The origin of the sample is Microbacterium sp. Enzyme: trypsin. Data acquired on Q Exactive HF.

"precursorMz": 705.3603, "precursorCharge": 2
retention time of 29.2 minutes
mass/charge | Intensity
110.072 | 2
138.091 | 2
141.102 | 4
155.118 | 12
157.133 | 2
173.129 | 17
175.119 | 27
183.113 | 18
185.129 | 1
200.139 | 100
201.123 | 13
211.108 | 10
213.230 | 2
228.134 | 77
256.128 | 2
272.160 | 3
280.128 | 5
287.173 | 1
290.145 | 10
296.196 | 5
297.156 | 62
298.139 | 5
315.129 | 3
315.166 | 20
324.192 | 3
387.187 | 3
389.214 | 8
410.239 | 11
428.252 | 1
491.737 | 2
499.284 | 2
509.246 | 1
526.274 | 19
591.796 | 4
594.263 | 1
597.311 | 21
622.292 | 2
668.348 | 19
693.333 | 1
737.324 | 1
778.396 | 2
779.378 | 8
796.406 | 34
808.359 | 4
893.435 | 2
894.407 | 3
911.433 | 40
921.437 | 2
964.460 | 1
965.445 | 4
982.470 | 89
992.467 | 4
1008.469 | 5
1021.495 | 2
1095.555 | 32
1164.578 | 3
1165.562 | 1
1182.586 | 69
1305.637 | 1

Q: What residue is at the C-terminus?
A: The residue is arginine (R).

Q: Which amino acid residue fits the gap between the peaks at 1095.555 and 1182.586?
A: That is a gap of 87.031, so it matches serine (S) (residue mass 87.032).

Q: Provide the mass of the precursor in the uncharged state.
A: Taking the proton mass 1.00728 off the m/z and then multiplying by 2 gives 1408.706 Da.

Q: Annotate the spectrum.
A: 200.139 (a2), 982.470 (y9), 228.134 (b2), 1182.586 (y11), 297.156 (b3-H2O), 911.433 (y8), 796.406 (y7), 1095.555 (y10), 175.119 (y1), 597.311 (y5), 315.166 (b3), 668.348 (y6), 526.274 (y4), 183.113 (internal LS-H2O), 173.129 (internal LS-CO), 201.123 (internal LS), 410.239 (b4-H2O), 290.145 (y2), 211.108 (b2-NH3), 779.378 (y7-NH3), 389.214 (y3), 298.139 (b3-NH3), 591.796 (y11++), 965.445 (y9-NH3), 387.187 (internal SIAD), 272.160 (internal SIA), 1164.578 (y11-H2O), 894.407 (y8-NH3), 315.129 (internal ADQ), 491.737 (y9++), 499.284 (b5), 778.396 (y7-H2O), 157.133 (internal IA-CO), 110.072 (Imm-H), 964.460 (y9-H2O), 185.129 (internal IA), 1165.562 (y11-NH3), 509.246 (y4-NH3), 428.252 (b4), 287.173 (a3)

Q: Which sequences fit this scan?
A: {"NLSIADQAAHVDR": 0.99}

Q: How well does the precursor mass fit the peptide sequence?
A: The theoretical value, m/z 705.3602, yields a relative error of +0.1 ppm.

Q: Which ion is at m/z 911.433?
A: Ion: y8. m/z: 911.433. Corresponds to the last 8 residues (DQAAHVDR), charge 1+.